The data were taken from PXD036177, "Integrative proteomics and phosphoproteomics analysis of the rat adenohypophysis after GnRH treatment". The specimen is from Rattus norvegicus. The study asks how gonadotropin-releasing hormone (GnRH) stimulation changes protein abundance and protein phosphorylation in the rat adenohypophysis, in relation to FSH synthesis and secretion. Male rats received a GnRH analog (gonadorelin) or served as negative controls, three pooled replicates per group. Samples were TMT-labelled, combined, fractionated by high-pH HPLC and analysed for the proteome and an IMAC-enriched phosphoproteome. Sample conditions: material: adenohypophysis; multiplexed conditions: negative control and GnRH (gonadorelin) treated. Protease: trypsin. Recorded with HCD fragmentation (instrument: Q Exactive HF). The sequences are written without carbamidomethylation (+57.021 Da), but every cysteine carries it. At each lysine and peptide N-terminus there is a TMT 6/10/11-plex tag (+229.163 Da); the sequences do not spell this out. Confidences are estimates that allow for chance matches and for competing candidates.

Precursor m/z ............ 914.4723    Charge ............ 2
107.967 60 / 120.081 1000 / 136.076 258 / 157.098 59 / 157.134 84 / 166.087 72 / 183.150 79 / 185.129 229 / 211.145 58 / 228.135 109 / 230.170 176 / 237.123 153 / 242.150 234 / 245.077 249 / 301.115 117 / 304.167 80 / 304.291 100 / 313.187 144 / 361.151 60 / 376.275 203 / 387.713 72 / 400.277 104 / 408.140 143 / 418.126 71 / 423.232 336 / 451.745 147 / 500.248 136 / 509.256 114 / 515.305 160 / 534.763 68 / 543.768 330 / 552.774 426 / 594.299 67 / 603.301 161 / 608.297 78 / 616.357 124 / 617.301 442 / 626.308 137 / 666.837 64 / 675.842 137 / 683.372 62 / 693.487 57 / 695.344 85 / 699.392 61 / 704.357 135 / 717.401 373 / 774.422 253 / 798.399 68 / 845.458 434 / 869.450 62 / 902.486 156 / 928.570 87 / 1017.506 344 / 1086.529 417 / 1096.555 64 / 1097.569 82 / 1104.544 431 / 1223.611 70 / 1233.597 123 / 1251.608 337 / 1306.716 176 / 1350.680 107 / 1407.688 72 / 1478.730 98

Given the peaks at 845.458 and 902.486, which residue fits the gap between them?
Observed 57.028, residue mass 57.021, matched to glycine (G).

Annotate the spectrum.
imm(F): 120.081
b7: 845.458
b10: 1104.544
b10-H2O: 1086.529
b5: 717.401
b9: 1017.506
b11: 1251.608
b6: 774.422
GAL internal: 242.150
AL internal: 185.129
tag ion: 230.170
b3: 515.305
b8: 902.486
y2: 237.123
GALA internal: 313.187
b4: 616.357
b11-H2O: 1233.597
GAGD internal: 301.115
VGA internal: 228.135
b12: 1350.680
b2: 400.277
b14: 1478.730
AL-CO internal: 157.134
FVG internal: 304.167
y1: 166.087
b13: 1407.688
a11: 1223.611
b5-H2O: 699.392
VG internal: 157.098

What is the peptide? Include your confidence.
AVDTTGAGDSFVGALAF
Assignment confidence: confident, 99%

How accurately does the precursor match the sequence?
Against the calculated m/z of 914.4699, the error is +2.6 ppm.